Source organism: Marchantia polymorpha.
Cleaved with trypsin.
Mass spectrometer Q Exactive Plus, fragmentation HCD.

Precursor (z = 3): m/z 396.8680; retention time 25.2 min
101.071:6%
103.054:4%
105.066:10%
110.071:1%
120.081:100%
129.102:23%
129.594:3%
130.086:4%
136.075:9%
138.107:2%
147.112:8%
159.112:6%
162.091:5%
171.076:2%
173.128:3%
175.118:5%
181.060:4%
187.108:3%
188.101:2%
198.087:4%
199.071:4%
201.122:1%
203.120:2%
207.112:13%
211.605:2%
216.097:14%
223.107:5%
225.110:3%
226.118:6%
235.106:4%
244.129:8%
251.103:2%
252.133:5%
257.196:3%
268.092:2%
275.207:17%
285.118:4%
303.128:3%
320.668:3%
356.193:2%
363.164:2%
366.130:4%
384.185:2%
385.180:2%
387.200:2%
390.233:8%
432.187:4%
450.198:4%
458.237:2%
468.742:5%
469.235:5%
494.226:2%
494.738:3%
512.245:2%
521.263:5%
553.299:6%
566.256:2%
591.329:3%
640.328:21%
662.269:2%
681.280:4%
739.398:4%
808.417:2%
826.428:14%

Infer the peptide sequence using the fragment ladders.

In neutral form, the 3+ precursor at m/z 396.8680 has a mass of 1187.582 Da.

y ladder as read from the C-terminus, with water plus a proton (19.018) as the base:
y1 147.112: +128.094 = K
y2 275.207: +128.095 = K
y3 390.233: +115.026 = D
y4 553.299: +163.066 = Y
y5 640.328: +87.029 = S
y6 739.398: +99.070 = V
y7 826.428: +87.030 = S
Remainder from the last y ion to MH+: 362.16 = a stretch of undetermined residues

With a proton (1.007) as the starting point, the b ladder from the N-terminus reads:
b2 235.106: +234.099 = a gap, perhaps A + Y, or F + S, or H + P
b3 363.164: +128.058 = Q
b4 450.198: +87.034 = S

So far the sequence reads {234.099}QSVSYDKK, with masses in place of the unread parts.

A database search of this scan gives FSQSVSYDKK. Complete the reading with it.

The gap of 234.099 is FS, calculated 234.100.
The peptide's calculated mass is 1187.582 Da.

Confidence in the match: 99%
Annotation:
y1 147.112
y2 275.207
y2++ 138.107
y3 390.233
y4 553.299
y5 640.328
y5++ 320.668
y6 739.398
y7 826.428
y9++ 521.263
b2 235.106
b3 363.164
b4 450.198
y1-H2O 129.102
y1-NH3 130.086
y2-H2O 257.196
y2-NH3++ 129.594
y3-NH3++ 187.108
y7-H2O 808.417
y8-H2O++ 468.742
y8-NH3++ 469.235
b4-H2O 432.187
a2 207.112
int. SQ-CO 188.101
int. SQ-H2O 198.087
int. SQ 216.097
int. SY-CO 223.107
int. DK 244.129
int. SY 251.103
int. SQS-H2O 285.118
int. SQS 303.128
int. SYD 366.130
int. SYDK 494.226
Q immonium 101.071
F immonium 120.081
Y immonium 136.075